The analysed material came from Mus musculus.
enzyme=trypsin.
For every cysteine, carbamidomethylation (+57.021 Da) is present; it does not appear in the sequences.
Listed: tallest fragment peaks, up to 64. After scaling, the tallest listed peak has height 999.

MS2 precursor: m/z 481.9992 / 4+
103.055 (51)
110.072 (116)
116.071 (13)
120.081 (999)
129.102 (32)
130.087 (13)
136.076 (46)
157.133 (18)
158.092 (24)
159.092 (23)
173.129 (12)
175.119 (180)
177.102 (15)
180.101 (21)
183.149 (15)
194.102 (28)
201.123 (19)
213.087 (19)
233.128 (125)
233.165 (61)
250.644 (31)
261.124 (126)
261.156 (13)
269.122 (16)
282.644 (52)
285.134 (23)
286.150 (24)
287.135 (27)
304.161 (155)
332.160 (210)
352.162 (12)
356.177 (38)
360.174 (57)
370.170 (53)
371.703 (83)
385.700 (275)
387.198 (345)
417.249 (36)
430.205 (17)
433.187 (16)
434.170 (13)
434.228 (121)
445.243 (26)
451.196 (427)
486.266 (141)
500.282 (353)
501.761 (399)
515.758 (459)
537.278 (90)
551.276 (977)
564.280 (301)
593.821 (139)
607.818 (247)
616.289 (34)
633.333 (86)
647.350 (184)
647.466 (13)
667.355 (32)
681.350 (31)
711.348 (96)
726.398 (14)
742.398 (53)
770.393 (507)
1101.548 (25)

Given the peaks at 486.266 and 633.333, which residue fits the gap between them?
With a residue mass of 147.068, phenylalanine (F) matches the gap of 147.067.

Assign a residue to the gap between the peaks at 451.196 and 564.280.
Subtraction gives 113.084, which matches the residue mass of leucine or isoleucine (L/I) (113.084).

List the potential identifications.
TRLDFHPYAIFLM[+15.9949]ER
Confidence: 99%
Also possible: none found

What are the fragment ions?
| m/z | ion |
|---|---|
| 120.08 | imm(F) |
| 551.28 | b9++ |
| 770.39 | b6+ |
| 515.76 | b8++ |
| 451.20 | y3+ |
| 500.28 | y4-CH4SO+ |
| 387.20 | y3-CH4SO+ |
| 564.28 | y4+ |
| 385.70 | b6++ |
| 607.82 | b10++ |
| 332.16 | int(PYA) |
| 647.35 | y5-CH4SO+ |
| 175.12 | y1+ |
| 304.16 | y2+ |
| 486.27 | b4+ |
| 261.12 | int(PY) |
| 233.13 | int(PY-CO) |
| 434.23 | b7++ |
| 110.07 | imm(H) |
| 711.35 | y5+ |
| 633.33 | b5+ |
| 742.40 | a6+ |
| 282.64 | y4++ |
| 136.08 | imm(Y) |
| 356.18 | y5++ |
| 681.35 | b11++ |
| 250.64 | y4-CH4SO++ |
| 287.14 | y2-NH3+ |
| 445.24 | int(PYAI) |
| 1101.55 | b9+ |
| 286.15 | y2-H2O+ |
| 158.09 | y1-NH3+ |
| 285.13 | int(FH) |
| 433.19 | y3-H2O+ |
| 434.17 | y3-NH3+ |